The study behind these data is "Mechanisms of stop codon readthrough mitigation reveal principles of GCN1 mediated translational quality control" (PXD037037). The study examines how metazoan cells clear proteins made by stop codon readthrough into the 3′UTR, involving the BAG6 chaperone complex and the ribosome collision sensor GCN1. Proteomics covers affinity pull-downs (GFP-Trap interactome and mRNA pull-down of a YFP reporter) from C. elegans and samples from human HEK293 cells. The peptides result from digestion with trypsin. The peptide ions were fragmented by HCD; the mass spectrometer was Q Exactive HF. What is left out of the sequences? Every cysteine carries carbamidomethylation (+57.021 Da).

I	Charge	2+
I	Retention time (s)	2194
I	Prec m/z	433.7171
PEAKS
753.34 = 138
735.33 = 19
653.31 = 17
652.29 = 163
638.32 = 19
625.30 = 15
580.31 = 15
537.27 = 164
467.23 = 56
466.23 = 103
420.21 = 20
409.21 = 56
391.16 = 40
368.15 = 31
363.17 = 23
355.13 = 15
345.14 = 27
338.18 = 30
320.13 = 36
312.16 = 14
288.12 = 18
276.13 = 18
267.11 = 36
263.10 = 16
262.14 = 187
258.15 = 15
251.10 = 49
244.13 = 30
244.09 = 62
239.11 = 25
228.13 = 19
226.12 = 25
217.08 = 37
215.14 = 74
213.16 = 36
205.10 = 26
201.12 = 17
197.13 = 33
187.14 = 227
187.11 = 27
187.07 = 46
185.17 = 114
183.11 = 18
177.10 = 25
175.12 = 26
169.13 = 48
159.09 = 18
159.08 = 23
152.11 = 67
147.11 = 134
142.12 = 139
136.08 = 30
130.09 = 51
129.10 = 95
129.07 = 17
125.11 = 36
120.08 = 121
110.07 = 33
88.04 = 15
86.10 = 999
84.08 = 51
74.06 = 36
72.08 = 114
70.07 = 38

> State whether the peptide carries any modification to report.
None.

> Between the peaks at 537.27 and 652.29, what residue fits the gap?
Spacing 115.02 -> aspartate (D), residue mass 115.03.

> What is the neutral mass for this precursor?
Using (m/z − 1.00728) × 2, the mass is 865.420 Da.

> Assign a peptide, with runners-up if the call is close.
LTDAGFDK (99%)

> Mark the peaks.
m/z 86.10: imm(L/I)
m/z 187.14: a2
m/z 262.14: y2
m/z 537.27: y5
m/z 652.29: y6
m/z 753.34: y7
m/z 147.11: y1
m/z 120.08: imm(F)
m/z 466.23: y4
m/z 129.10: y1-H2O
m/z 215.14: b2
m/z 244.09: DAG internal
m/z 409.21: y3
m/z 130.09: y1-NH3
m/z 84.08: imm(K-NH3)
m/z 187.07: DA internal
m/z 391.16: DAGF internal
m/z 217.08: TD internal
m/z 320.13: GFD internal
m/z 74.06: imm(T)
m/z 197.13: b2-H2O
m/z 244.13: y2-H2O
m/z 345.14: TDAG internal
m/z 205.10: GF internal
m/z 177.10: GF-CO internal
m/z 159.08: DA-CO internal
m/z 735.33: y7-H2O
m/z 276.13: AGF internal
m/z 129.07: AG internal
m/z 263.10: FD internal
m/z 88.04: imm(D)
m/z 312.16: b3-H2O

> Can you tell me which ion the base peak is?
mz=86.10; ion=imm(L/I); description=the immonium ion of leucine or isoleucine

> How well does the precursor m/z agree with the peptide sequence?
From the calculated m/z, 433.7164, an error of +1.7 ppm follows.